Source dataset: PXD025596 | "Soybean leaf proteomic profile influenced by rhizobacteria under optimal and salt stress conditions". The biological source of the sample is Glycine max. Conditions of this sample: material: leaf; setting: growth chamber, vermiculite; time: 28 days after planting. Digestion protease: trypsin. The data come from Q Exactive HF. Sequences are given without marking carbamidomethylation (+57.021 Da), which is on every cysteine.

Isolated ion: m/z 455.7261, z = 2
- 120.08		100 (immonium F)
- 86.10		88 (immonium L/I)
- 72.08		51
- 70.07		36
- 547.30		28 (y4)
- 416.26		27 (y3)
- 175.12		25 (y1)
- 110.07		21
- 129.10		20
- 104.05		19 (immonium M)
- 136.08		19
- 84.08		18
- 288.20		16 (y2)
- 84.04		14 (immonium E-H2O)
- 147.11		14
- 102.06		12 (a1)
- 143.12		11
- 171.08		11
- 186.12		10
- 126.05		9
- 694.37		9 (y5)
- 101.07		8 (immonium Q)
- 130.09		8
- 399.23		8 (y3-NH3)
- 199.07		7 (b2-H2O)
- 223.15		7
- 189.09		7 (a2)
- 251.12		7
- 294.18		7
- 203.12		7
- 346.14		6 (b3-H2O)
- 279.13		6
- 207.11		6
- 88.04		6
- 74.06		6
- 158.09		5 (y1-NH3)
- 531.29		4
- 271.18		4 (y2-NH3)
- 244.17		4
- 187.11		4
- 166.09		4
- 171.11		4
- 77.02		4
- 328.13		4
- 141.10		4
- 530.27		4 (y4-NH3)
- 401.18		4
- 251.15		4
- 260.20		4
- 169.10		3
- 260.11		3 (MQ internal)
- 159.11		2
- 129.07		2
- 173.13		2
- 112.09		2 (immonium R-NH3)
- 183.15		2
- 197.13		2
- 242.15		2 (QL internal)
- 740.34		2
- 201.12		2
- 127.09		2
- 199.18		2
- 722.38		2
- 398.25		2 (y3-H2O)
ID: ESFMQLR
How sure: 0.99
Mods: none | Mass error: -0.2 ppm | Explained intensity: 53% | Bond coverage: 5 of 6 | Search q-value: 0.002 | Precursor neutral mass: 909.438 Da | Residues the ladder does not order: E1-S2